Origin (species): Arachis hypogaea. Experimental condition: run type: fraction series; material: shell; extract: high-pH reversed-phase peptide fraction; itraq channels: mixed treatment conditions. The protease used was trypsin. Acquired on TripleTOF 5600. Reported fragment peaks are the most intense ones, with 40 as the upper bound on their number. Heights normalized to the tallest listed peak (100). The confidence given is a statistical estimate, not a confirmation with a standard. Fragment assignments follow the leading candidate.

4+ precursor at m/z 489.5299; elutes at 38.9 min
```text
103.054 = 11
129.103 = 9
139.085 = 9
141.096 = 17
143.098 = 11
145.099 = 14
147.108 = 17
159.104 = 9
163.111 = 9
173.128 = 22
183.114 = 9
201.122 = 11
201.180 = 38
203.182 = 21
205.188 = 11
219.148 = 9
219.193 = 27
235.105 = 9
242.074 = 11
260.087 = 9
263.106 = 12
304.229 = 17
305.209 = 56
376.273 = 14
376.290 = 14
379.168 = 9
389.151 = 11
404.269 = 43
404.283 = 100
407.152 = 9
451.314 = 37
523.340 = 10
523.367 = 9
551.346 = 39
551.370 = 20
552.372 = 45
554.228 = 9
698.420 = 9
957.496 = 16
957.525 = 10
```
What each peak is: 260.09 -> internal GSD | 376.29 -> a1 | 404.28 -> b1 | 451.31 -> y1 | 551.35 -> b2 | 552.37 -> y2 | 698.42 -> b3 | 957.50 -> b6
Top candidate: [iTRAQ8plex]-VFFGSDFVTVTK[iTRAQ8plex], 99%
Mods: an iTRAQ 8-plex tag on the N-terminus and an iTRAQ 8-plex tag on K12; Elemental formula: C79[13C]14H143N19[15N]2O24; Bond coverage: 6 of 11; Residues the ladder does not order: G4-D6, F7-V10